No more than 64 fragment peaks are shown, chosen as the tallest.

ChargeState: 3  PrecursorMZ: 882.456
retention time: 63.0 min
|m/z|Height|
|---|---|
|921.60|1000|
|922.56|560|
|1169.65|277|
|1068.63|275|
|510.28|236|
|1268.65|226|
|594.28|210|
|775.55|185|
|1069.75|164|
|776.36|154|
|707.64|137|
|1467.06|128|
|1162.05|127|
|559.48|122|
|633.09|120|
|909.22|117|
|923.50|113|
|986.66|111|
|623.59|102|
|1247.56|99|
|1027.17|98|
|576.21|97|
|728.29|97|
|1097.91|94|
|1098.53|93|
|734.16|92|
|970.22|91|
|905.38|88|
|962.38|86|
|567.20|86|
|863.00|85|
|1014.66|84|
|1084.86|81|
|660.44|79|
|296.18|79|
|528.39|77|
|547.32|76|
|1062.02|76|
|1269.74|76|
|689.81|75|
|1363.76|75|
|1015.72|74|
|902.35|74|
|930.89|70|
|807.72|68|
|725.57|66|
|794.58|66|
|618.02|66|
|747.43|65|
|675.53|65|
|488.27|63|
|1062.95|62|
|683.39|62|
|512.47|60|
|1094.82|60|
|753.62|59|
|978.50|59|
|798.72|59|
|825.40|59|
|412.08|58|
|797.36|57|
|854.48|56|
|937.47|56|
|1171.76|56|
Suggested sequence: ANHEAAIEIEDALVTFPSNLPTHR [highly likely]
PTMs: none
Elemental formula: C116H181N33O38
Cleavages seen: 13 of 23
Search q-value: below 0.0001
Taxon: Cutibacterium granulosum
Assignments:
| m/z | ion |
|---|---|
| 510.28 | y4 |
| 623.59 | y5 |
| 921.60 | y8 |
| 1068.63 | y9 |
| 1169.65 | y10 |
| 1268.65 | y11 |
| 905.38 | y16^2+ |
| 970.22 | y17^2+ |
| 1062.02 | y19^2+ |
| 1097.91 | y20^2+ |
| 1162.05 | y21^2+ |
| 594.28 | b6 |
| 707.64 | b7 |
| 633.09 | b12^2+ |
| 863.00 | b16^2+ |
| 1363.76 | y12-H2O |
| 576.21 | b6-H2O |
| 775.55 | y14-H2O^2+ or y21^3+ |
| 922.56 | y8 iso1 |
| 1069.75 | y9 iso1 |
| 1269.74 | y11 iso1 |

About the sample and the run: Source organism: Cutibacterium granulosum DSM 20700. Digested with trypsin. Instrument used: Orbitrap Fusion Lumos. Fragmentation used: CID. Low-resolution MS/MS; allow 0.5 m/z on fragment masses.